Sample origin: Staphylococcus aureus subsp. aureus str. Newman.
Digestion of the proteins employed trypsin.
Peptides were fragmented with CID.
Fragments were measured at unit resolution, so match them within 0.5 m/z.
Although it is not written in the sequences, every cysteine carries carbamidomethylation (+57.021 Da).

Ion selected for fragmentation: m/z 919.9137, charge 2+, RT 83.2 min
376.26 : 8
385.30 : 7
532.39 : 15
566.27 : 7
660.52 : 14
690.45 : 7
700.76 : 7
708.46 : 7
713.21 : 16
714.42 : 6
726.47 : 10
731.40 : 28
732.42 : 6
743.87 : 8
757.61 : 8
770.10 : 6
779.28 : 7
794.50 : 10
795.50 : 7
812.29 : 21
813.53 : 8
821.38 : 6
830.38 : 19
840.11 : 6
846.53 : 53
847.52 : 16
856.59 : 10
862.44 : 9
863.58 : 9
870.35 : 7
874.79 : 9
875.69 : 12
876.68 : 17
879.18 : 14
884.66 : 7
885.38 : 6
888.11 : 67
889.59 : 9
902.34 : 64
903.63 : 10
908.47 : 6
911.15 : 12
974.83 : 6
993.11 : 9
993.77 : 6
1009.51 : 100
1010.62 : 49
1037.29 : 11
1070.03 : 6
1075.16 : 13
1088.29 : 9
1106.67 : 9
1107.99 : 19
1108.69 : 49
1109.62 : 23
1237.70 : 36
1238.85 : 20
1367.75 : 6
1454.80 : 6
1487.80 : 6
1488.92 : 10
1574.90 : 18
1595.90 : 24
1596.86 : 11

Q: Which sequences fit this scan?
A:
* TYSSYEVYDAQFTEK(+8) (prob. 0.99)

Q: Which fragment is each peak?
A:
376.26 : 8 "?"
385.30 : 7 "y(3)"
532.39 : 15 "y(4)"
566.27 : 7 "?"
660.52 : 14 "y(5)"
690.45 : 7 "?"
700.76 : 7 "?"
708.46 : 7 "?"
713.21 : 16 "b(6)-H2O"
714.42 : 6 "?"
726.47 : 10 "?"
731.40 : 28 "b(6) or y(6)"
732.42 : 6 "?"
743.87 : 8 "?"
757.61 : 8 "?"
770.10 : 6 "?"
779.28 : 7 "?"
794.50 : 10 "?"
795.50 : 7 "?"
812.29 : 21 "?"
813.53 : 8 "?"
821.38 : 6 "?"
830.38 : 19 "b(7)"
840.11 : 6 "?"
846.53 : 53 "y(7)"
847.52 : 16 "y(7) isotope"
856.59 : 10 "?"
862.44 : 9 "?"
863.58 : 9 "?"
870.35 : 7 "?"
874.79 : 9 "?"
875.69 : 12 "?"
876.68 : 17 "?"
879.18 : 14 "?"
884.66 : 7 "?"
885.38 : 6 "?"
888.11 : 67 "?"
889.59 : 9 "?"
902.34 : 64 "?"
903.63 : 10 "?"
908.47 : 6 "?"
911.15 : 12 "parent-H2O++"
974.83 : 6 "?"
993.11 : 9 "?"
993.77 : 6 "b(8)"
1009.51 : 100 "y(8)"
1010.62 : 49 "y(8) isotope"
1037.29 : 11 "?"
1070.03 : 6 "?"
1075.16 : 13 "?"
1088.29 : 9 "?"
1106.67 : 9 "?"
1107.99 : 19 "?"
1108.69 : 49 "y(9)"
1109.62 : 23 "y(9) isotope"
1237.70 : 36 "y(10)"
1238.85 : 20 "y(10) isotope"
1367.75 : 6 "?"
1454.80 : 6 "b(12)"
1487.80 : 6 "y(12)"
1488.92 : 10 "?"
1574.90 : 18 "y(13)"
1595.90 : 24 "?"
1596.86 : 11 "?"

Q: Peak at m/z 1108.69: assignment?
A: Peak at m/z 1108.69, assigned y(9): the last 9 residues (VYDAQFTEK), charge 1+.

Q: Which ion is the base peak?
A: The ion y(8) accounts for m/z 1009.51: the last 8 residues (YDAQFTEK), charge 1+.

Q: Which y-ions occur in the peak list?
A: y3, y4, y5, y7, y8, y9, y10, y12 and y13.

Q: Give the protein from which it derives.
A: Putative universal stress protein SAV1710 (SAV1710, Q99TF3), residues 45 to 59.